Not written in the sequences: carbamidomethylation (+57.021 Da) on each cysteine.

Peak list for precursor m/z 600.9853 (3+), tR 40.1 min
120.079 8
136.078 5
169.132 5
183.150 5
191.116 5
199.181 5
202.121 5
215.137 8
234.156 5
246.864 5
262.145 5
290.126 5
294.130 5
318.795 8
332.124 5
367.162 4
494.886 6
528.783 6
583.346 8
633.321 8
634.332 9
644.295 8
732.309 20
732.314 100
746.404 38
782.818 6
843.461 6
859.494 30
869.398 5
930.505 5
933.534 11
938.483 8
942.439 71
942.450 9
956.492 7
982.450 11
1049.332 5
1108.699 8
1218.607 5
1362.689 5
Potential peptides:
1. LDQLIYIPLPDEESR (good)
Modifications: none | Theoretical neutral mass: 1799.9305 Da | Precursor error: +2.0 ppm | Share of listed intensity explained: 40% | Bonds covered: 4 of 14 | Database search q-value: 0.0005 | Residues whose order the peaks leave open: L1-I5, P8-L9, P10-R15
Annotated peaks: 136.08 [imm Y], 583.35 [b5], 732.31 [y6], 746.40 [b6], 859.49 [b7], 942.45 [y8], 1218.61 [y10]

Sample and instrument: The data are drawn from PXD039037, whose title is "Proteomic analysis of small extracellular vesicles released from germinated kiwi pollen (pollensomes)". Organism: Actinidia chinensis. Extracellular vesicles (pollensomes) were isolated from the medium of kiwi pollen germinated in vitro and profiled by proteomics. The aim was to characterise the vesicle proteome and its markers such as ALIX homolog. The sample: material: extracellular vesicles from pollen; treatment: germinated pollen; medium: germination medium (10% sucrose, boric acid, calcium nitrate). Digestion of the proteins employed trypsin. These spectra were measured on TripleTOF 6600.